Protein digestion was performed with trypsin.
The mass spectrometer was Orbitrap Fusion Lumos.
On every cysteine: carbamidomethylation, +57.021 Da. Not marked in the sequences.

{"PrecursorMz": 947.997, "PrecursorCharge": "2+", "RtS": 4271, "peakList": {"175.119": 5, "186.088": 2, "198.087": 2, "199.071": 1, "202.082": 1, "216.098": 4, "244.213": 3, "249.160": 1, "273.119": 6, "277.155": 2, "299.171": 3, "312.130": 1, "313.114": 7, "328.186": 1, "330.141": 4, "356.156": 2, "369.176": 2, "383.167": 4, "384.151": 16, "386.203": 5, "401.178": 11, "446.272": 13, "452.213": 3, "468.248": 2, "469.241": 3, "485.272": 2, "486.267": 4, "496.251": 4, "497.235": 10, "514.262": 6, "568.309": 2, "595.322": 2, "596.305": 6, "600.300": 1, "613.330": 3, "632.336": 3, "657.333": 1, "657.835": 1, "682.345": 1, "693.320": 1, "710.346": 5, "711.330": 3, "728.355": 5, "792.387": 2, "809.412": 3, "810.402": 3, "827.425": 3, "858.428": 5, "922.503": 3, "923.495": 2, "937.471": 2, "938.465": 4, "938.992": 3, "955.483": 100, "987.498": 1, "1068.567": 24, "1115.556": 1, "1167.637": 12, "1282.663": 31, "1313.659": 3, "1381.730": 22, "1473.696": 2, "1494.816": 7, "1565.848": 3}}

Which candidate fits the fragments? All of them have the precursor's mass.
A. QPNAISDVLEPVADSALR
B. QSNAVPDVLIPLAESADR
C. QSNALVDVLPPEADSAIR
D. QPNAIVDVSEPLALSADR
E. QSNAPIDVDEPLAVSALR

Best fit: C
Looking at matched b and y ions, we get 3 for A, 8 for B, 18 for C, 3 for D and 7 for E.

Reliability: very high
Peak annotations:
  175.119 y1
  186.088 internal NA
  198.087 b2-18
  199.071 b2-17
  202.082 internal SN
  216.098 b2
  273.119 internal SNA
  299.171 internal NAL
  312.130 b3-18
  313.114 b3-17
  328.186 internal LVD
  330.141 b3
  383.167 b4-18
  384.151 b4-17
  386.203 internal SNAL
  401.178 b4
  446.272 y4
  469.241 y9-18^2
  486.267 a5
  496.251 b5-18
  497.235 b5-17
  514.262 b5
  595.322 b6-18
  596.305 b6-17
  613.330 b6
  632.336 y6
  710.346 b7-18
  711.330 b7-17
  728.355 b7
  809.412 b8-18
  810.402 b8-17
  827.425 b8
  858.428 y8
  922.503 b9-18
  937.471 y9-18
  938.465 y9-17
  938.992 p-18^2
  955.483 y9
  1068.567 y10
  1167.637 y11
  1282.663 y12
  1381.730 y13
  1494.816 y14
  1565.848 y15